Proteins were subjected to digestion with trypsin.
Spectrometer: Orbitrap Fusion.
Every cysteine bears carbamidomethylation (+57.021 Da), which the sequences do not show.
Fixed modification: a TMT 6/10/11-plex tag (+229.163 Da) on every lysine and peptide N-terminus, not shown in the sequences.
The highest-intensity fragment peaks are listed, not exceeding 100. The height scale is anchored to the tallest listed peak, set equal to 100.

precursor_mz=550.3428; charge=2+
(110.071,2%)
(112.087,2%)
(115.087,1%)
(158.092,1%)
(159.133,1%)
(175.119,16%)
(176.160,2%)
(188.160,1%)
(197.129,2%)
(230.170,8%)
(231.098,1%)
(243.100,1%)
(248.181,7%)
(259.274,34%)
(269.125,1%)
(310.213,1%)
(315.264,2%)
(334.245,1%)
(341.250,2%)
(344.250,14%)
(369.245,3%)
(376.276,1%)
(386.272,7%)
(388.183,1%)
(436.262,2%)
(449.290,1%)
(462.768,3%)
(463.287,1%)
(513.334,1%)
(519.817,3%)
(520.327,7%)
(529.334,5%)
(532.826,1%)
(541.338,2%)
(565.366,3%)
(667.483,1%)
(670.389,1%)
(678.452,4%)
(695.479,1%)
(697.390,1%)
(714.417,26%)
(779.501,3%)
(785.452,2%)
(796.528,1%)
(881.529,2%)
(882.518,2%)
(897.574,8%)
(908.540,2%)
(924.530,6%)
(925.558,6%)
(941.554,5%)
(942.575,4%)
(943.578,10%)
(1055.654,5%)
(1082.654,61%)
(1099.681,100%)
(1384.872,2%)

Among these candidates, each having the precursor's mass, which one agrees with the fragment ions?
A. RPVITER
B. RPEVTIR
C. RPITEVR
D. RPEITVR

A, sequence RPVITER. How many b and y ions match? 7 for A, 5 for B, 5 for C and 5 for D.

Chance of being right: 0.99
Marked peaks:
  175.119 y1
  714.417 y6
  386.272 b1
  695.479 b4
  796.528 b5
  925.558 b6
  463.287 b6²⁺
  158.092 y1-NH3
  388.183 y3-NH3
  697.390 y6-NH3
  565.366 b3-NH3
  678.452 b4-NH3
  779.501 b5-NH3
  908.540 b6-NH3
  667.483 a4
  897.574 a6
  541.338 p-H2O²⁺
  1099.681 p
  112.087 R-NH3 immonium
  230.170 tag ion